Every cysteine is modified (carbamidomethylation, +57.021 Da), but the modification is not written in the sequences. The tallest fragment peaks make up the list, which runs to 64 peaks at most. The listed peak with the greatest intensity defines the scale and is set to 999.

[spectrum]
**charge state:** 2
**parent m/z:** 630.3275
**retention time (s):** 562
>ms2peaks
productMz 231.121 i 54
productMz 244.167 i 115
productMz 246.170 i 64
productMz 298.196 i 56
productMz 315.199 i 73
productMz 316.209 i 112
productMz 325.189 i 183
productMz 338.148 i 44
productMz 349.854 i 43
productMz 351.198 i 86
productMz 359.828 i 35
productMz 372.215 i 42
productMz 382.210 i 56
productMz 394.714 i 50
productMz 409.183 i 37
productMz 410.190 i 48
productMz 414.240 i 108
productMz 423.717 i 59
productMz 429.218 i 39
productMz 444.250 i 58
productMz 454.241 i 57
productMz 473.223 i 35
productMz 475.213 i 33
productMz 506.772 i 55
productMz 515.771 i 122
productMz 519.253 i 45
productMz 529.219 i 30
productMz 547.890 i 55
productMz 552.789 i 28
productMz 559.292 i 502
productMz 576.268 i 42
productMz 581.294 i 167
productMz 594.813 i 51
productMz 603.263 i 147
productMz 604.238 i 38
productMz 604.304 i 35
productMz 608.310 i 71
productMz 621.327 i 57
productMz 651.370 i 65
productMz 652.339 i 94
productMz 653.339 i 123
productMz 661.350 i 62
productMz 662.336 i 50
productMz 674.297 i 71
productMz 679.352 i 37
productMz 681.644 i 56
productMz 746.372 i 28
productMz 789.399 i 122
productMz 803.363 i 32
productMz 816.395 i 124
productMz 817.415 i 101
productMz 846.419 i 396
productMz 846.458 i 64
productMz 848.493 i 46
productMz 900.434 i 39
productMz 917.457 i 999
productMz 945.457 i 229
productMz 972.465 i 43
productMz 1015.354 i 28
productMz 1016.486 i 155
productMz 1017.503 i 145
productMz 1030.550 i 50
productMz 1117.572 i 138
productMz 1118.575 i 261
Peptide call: AASLAGHAHEAPK
Conf.: very strong, 99%
Modifications: none; Elemental formula: C54H86N18O17; Calculated mass: 1258.6418 Da; Precursor mass error: -1.1 ppm; Cleavages seen: 11 of 12; Observed mass: 1258.640 Da; Residues the ladder does not order: P12-K13
Peak annotations:
ion	m/z
y2+	244.17
y3+	315.20
b4-H2O+	325.19
internal AHE	338.15
internal AHEA	409.18
b5+	414.24
y8++	423.72
y4+	444.25
b10++	473.22
y10-H2O++	506.77
y10++	515.77
y11++	559.29
y5+	581.29
y12++	594.81
b7+	608.31
p-H2O++	621.33
y6+	652.34
b8-H2O+	661.35
b8+	679.35
y7+	789.40
b9+	816.40
y8+	846.42
y9-NH3+	900.43
y9+	917.46
b10+	945.46
b11+	1016.49
y10+	1030.55
y11+	1117.57

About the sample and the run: The material is from Caulobacter vibrioides NA1000. Conditions of this sample: strain: NA1000; medium: PYE. Protease: trypsin. The spectra were recorded on timsTOF Pro.